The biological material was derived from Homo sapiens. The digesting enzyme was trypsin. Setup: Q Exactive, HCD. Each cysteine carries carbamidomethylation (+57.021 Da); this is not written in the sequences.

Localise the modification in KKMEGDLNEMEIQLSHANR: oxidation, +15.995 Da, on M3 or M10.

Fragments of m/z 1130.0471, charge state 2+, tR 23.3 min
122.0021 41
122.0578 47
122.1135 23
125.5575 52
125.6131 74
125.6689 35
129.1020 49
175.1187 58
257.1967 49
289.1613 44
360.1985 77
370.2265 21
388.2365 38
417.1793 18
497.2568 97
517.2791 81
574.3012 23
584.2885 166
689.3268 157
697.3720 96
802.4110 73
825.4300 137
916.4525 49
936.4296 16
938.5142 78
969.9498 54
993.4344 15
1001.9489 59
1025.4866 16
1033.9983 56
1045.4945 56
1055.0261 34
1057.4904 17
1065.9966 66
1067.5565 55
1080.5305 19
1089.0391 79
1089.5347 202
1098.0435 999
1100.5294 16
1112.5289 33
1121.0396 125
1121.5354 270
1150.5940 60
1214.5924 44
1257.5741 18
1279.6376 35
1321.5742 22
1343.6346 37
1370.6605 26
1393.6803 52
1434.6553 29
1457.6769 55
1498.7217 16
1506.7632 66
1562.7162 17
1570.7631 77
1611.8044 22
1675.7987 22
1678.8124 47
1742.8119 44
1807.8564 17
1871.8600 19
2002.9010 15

Ion evidence (b4 at 517.2791, b6 at 689.3268 and y13 at 1570.7631) fits M10, not M3. The modification resides on M10; written in full, KKMEGDLNEM(+15.99)EIQLSHANR.

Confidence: very high
What each peak is: 175.1187 [y1]; 289.1613 [y2]; 360.1985 [y3]; 497.2568 [y4]; 584.2885 [y5]; 697.3720 [y6]; 825.4300 [y7]; 938.5142 [y8]; 1067.5565 [y9]; 1214.5924 [y10]; 1343.6346 [y11]; 1457.6769 [y12]; 1570.7631 [y13]; 1742.8119 [y15]; 1871.8600 [y16]; 936.4296 [y16^2]; 2002.9010 [y17]; 1001.9489 [y17^2]; 1065.9966 [y18^2]; 257.1967 [b2]; 388.2365 [b3]; 517.2791 [b4]; 574.3012 [b5]; 689.3268 [b6]; 802.4110 [b7]; 916.4525 [b8]; 1045.4945 [b9]; 1321.5742 [b11]; 1434.6553 [b12]; 1562.7162 [b13]; 1675.7987 [b14]; 1150.5940 [y10-64]; 1279.6376 [y11-64]; 1393.6803 [y12-64]; 1506.7632 [y13-64]; 1678.8124 [y15-64]; 1807.8564 [y16-64]; 969.9498 [y17-64^2]; 993.4344 [y17-17^2]; 1033.9983 [y18-64^2]; 1057.4904 [y18-17^2]; 370.2265 [b3-18]; 1257.5741 [b11-64]; 1370.6605 [b12-64]; 1498.7217 [b13-64]; 1611.8044 [b14-64]; 1098.0435 [precursor-64^2]; 1121.0396 [precursor-18^2]; 1121.5354 [precursor-17^2]